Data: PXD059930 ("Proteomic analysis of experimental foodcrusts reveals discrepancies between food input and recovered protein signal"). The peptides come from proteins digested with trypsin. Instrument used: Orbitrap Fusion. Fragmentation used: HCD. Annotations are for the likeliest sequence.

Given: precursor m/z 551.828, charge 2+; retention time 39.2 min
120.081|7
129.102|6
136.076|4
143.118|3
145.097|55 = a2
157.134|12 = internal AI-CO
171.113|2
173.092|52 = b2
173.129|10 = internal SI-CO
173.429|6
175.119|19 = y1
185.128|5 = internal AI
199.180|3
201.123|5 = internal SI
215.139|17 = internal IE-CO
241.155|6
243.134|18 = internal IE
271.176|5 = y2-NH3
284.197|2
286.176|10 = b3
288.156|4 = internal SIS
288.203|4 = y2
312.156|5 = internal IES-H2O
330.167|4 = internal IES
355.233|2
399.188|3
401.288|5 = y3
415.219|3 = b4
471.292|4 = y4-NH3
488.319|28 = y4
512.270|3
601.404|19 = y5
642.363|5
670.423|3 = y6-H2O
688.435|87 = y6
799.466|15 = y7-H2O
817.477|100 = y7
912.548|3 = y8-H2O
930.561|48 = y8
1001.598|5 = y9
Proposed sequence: TAIESISILR - 0.99
Modified residues: none
Calculated mass: 1101.6394 Da
Explained intensity: 91%
Backbone bonds with an ion: 9 of 9
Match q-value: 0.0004
Source protein: PCI domain-containing protein (BVRB_5g105640, A0A0J8CI37)
Location: 20-29
Residues whose order the peaks leave open: none